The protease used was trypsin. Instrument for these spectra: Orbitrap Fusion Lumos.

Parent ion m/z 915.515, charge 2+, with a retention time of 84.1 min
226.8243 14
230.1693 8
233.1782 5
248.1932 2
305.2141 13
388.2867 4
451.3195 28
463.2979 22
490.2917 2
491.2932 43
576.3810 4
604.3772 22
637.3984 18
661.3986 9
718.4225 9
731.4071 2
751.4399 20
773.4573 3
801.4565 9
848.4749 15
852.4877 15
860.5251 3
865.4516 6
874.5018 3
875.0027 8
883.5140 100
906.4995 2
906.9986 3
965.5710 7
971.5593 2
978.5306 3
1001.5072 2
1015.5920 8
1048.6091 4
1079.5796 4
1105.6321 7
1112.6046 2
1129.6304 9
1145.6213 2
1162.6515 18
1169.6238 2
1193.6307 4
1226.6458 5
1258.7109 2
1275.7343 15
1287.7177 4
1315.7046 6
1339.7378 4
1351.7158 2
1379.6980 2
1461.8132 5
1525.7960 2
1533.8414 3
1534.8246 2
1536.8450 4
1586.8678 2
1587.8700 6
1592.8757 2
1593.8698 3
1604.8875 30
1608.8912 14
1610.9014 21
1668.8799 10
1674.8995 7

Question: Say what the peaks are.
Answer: [(883.5140, "precursor-CH4SO 2+"), (491.2932, "b(1)"), (451.3195, "y(1)"), (604.3772, "b(2)"), (463.2979, "a(1)"), (751.4399, "y(3)"), (637.3984, "y(2)"), (1162.6515, "y(8)-CH4SO"), (1275.7343, "y(9)-CH4SO"), (852.4877, "y(4)"), (305.2141, "tag ion"), (1129.6304, "b(8)-CH4SO"), (661.3986, "b(3)"), (718.4225, "b(4)"), (801.4565, "b(5)-CH4SO"), (1015.5920, "b(7)-CH4SO"), (965.5710, "y(5)"), (1105.6321, "y(7)-CH4SO"), (865.4516, "b(5)"), (1315.7046, "b(9)-CH4SO"), (1226.6458, "y(8)"), (1048.6091, "y(6)-CH4SO"), (1339.7378, "y(9)"), (576.3810, "a(2)"), (1079.5796, "b(7)"), (1193.6307, "b(8)"), (978.5306, "b(6)"), (906.9986, "precursor-NH3 2+"), (1379.6980, "b(9)"), (1351.7158, "a(9)"), (1169.6238, "y(7)"), (906.4995, "precursor-H2O 2+"), (1112.6046, "y(6)")]

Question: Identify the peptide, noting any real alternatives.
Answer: (tmtpro)-WLGGM(ox)LTNWK(tmtpro) [secure, 99%]

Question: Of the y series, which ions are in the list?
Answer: y1, y2, y3, y4, y5, y6, y7, y8 and y9.

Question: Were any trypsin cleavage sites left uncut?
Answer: None present.

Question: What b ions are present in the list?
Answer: b1, b2, b3, b4, b5, b6, b7, b8 and b9.